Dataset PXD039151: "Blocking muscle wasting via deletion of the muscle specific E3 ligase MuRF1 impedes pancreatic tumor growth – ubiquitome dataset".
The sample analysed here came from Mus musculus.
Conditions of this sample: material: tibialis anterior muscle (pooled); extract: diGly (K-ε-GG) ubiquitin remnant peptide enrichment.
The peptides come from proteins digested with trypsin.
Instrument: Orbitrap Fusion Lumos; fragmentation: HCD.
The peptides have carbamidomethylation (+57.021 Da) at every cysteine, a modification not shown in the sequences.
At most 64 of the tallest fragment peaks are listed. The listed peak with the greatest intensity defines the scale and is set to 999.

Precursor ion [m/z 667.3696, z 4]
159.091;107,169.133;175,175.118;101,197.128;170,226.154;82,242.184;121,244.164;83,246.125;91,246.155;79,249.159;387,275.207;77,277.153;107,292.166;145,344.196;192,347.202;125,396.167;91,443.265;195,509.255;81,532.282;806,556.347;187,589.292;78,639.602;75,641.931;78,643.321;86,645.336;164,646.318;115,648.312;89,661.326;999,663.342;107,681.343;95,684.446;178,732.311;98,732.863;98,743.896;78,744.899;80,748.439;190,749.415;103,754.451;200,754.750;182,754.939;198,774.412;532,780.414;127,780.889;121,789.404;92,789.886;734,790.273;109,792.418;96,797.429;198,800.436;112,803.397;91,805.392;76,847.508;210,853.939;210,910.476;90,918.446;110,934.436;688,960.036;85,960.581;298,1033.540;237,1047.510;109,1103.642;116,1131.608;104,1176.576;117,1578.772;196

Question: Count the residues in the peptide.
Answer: It has 22 residues.

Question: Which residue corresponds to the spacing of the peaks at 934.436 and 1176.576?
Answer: A residue mass of 242.138, that of lysine (K) with a diglycine remnant of ubiquitin, matches the observed gap of 242.140.

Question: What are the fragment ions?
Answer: 175.12 y1 | 246.16 y2 | 347.20 y3 | 532.28 y5 | 661.33 y6 | 774.41 y7 | 934.44 y8 | 1176.58 y9 | 1578.77 y13 | 789.89 y13++ | 853.94 y14++ | 910.48 y15++ | 1033.54 y17++ | 1131.61 y19++ | 754.75 y19+++ | 797.43 y20+++ | 277.15 b2 | 748.44 b6 | 847.51 b7 | 960.58 b8 | 643.32 y6-H2O | 780.89 y13-H2O++ | 249.16 a2 | 169.13 internal-PV-CO | 197.13 internal-PV | 226.15 internal-KP | 242.18 internal-LK | 292.17 internal-YK | 344.20 internal-PVF | 443.27 internal-PVFV | 556.35 internal-PVFVL | 645.34 internal-PASFK[+114.0429] | 684.45 internal-PVFVLK

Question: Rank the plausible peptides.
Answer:
#1 LYKPVFVLKPASFK[+114.0429]CLEGQTAR [very strong]

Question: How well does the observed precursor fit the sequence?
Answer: theoretical_mz=667.3676; error=+3.0 ppm.

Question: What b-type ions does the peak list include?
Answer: b2, b6, b7 and b8.

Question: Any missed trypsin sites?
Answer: Missed sites: 0.

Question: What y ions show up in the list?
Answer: y1, y2, y3, y5, y6, y7, y8, y9, y13, y14, y15, y17, y19 and y20.